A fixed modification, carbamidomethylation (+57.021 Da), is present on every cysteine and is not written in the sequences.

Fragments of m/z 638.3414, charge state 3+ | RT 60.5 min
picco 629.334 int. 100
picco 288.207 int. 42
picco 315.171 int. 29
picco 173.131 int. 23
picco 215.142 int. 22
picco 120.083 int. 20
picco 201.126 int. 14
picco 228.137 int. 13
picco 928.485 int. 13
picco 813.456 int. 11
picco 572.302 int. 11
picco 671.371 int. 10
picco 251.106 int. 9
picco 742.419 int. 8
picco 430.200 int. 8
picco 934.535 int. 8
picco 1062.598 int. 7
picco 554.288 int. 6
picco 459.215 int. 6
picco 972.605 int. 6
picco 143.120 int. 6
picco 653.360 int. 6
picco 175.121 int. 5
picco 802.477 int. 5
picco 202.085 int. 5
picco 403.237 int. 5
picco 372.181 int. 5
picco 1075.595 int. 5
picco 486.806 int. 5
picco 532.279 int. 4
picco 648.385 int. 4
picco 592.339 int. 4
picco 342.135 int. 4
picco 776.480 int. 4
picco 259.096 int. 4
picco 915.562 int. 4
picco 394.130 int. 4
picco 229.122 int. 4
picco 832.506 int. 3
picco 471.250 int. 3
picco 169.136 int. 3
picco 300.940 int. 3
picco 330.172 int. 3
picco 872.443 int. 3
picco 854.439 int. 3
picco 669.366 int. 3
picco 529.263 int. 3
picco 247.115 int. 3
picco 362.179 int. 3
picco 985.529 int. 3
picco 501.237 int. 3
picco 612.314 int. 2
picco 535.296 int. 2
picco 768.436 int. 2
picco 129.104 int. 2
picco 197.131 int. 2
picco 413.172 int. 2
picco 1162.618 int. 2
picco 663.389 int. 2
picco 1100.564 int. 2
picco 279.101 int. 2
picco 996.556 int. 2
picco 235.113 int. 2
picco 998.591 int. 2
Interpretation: TIEDLVSNLDAIPEDIR (80%); else TVEELVSNLDAIPEDIR (10%)
Different peptides fit this precursor.
Fragment annotation (top candidate): 175.12 y1; 197.13 b2-H2O; 201.13 int DL-CO; 202.09 int SN; 215.14 b2; 228.14 int NL; 229.12 int DL; 288.21 y2; 315.17 y5++; 342.14 int PED; 403.24 y3; 430.20 int SNLD; 459.22 b4; 471.25 int IEDL; 532.28 y4; 554.29 b5-H2O; 572.30 b5; 629.33 y5; 653.36 b6-H2O; 671.37 b6; 742.42 y6; 813.46 y7; 854.44 b8-H2O; 872.44 b8; 928.49 y8; 985.53 b9; 1100.56 b10

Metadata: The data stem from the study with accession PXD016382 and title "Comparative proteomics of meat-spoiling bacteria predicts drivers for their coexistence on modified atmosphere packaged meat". Experimental condition: material: bacterial cells; medium: meat simulation medium; time: exponential growth phase. The proteins had been digested by trypsin. Acquisition: HCD on Q Exactive HF-X.